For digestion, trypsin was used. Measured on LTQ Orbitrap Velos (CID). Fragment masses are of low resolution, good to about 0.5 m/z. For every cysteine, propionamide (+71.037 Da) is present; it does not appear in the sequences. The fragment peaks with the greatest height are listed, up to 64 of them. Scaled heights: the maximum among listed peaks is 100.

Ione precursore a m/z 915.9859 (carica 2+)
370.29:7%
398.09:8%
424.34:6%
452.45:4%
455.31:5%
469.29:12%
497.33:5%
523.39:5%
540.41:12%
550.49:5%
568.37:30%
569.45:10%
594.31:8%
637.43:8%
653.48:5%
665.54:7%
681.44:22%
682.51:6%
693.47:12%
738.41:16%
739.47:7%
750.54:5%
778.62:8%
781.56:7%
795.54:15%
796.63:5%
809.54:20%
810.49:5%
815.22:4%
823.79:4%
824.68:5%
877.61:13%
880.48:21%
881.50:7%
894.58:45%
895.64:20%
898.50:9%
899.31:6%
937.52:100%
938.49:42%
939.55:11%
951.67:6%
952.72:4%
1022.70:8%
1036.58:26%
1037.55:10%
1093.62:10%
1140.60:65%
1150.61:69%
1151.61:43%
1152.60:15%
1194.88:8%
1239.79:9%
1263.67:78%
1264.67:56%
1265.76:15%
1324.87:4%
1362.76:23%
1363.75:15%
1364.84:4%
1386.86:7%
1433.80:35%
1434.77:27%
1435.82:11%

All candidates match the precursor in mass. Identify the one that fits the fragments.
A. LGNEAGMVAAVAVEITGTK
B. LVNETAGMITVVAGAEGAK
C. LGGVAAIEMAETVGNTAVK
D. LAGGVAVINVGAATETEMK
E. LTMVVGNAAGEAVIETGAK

Best fit: D
Tally of matched b and y ions: 0 for A, 2 for B, 5 for C, 21 for D and 3 for E.

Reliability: 0.99
Annotated peaks: 370.29 is a5, 469.29 is b6, 540.41 is a7, 550.49 is b7-H2O, 568.37 is b7, 569.45 is b7 isotope, 637.43 is y5, 653.48 is a8, 681.44 is b8, 682.51 is b8 isotope, 738.41 is y6, 739.47 is y6 isotope, 795.54 is b9, 796.63 is b9 isotope, 809.54 is y7, 810.49 is y7 isotope, 877.61 is b10-NH3, 880.48 is y8, 881.50 is y8 isotope, 894.58 is b10, 895.64 is b10 isotope, 937.52 is y9, 938.49 is y9 isotope, 951.67 is b11, 952.72 is b11 isotope, 1022.70 is b12, 1036.58 is y10, 1037.55 is y10 isotope, 1093.62 is b13, 1150.61 is y11, 1151.61 is y11 isotope, 1194.88 is b14, 1263.67 is y12, 1264.67 is y12 isotope, 1362.76 is y13, 1363.75 is y13 isotope, 1433.80 is y14, 1434.77 is y14 isotope